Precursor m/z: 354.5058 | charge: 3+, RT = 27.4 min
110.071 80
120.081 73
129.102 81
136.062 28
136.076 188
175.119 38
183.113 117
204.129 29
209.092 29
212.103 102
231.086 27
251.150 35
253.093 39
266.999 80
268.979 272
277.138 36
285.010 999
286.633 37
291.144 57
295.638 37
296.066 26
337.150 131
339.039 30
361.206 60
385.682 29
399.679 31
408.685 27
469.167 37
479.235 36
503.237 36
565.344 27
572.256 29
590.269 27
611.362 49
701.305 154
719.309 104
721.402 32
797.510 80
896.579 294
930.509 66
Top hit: IHHDSEPNL
ID confidence: almost certain
Not ruled out: -
Mods: none
Monoisotopic mass: 1060.4938 Da
Mass error: +1.7 ppm
Matched intensity: 16%
Backbone bonds with an ion: 5 of 8
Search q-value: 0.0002
Measured neutral mass: 1060.496 Da
Annotated peaks: imm(H) = 110.07, b2 = 251.15, b5-H2O²⁺ = 286.63, b5²⁺ = 295.64, b7-H2O²⁺ = 399.68, b7²⁺ = 408.69, b4 = 503.24, b5-H2O = 572.26, b5 = 590.27, b6-H2O = 701.31, b6 = 719.31

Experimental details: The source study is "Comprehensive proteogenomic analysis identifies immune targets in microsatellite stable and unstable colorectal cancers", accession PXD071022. organism=Homo sapiens. Sample conditions: material: primary tumor tissue (colon); clinical group: colorectal adenocarcinoma; extract: HLA class I peptides (W6/32 immunoprecipitation). Proteolytic digestion was not part of the sample preparation. Instrument of acquisition: Orbitrap Ascend.